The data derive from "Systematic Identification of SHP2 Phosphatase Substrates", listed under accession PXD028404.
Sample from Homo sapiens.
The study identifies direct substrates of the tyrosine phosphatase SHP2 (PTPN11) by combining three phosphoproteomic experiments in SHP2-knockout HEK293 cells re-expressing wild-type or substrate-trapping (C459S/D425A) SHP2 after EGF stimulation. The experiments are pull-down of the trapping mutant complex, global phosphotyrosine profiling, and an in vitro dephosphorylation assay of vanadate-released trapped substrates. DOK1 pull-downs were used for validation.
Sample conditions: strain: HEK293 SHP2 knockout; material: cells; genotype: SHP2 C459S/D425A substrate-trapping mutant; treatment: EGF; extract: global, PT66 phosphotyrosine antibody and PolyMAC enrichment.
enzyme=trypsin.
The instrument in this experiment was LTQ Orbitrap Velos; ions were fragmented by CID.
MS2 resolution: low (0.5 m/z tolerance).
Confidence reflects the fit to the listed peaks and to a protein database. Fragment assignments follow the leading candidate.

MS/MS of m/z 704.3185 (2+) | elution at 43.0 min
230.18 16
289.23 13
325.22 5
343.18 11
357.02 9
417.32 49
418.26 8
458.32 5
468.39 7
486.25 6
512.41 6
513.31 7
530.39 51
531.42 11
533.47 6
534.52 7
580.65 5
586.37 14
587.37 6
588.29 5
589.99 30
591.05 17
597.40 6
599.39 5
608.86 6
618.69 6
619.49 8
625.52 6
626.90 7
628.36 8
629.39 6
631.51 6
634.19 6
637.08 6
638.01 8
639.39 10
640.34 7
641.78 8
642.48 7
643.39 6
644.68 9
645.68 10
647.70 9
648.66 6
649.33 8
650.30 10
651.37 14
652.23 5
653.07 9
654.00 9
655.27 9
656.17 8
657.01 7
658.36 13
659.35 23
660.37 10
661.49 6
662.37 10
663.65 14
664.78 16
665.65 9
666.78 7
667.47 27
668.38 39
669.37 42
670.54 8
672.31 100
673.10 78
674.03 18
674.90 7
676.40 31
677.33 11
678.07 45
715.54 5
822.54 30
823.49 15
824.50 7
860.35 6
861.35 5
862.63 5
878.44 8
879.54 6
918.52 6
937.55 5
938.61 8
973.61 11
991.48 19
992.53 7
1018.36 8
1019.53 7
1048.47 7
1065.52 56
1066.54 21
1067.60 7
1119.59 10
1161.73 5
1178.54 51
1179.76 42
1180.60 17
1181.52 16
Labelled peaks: 289.23: y2 | 417.32: y3 | 530.39: y4 | 822.54: y6 | 1065.52: y7 | 1178.54: y8 | 589.99: y8(2+) | 654.00: y9(2+) | 230.18: b2 | 343.18: b3 | 586.37: b4 | 878.44: b6 | 991.48: b7 | 1119.59: b8 | 512.41: y4-18 | 513.31: y4-17 | 676.40: y5-17 | 1048.47: y7-17 | 325.22: b3-18 | 860.35: b6-18 | 418.26: y3+i | 531.42: y4+i | 587.37: b4+i | 677.33: y5-17+i | 823.49: y6+i | 992.53: b7+i | 1066.54: y7+i
ID: TQLY(ph)EYLQNR
Estimated confidence: 0.99
Next best: none found
Molecular formula: C59H91N16O22P
Backbone bonds with an ion: 7 of 9
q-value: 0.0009
Protein: Nucleolar protein 58 (NOP58, Q9Y2X3)
Protein's organism: Homo sapiens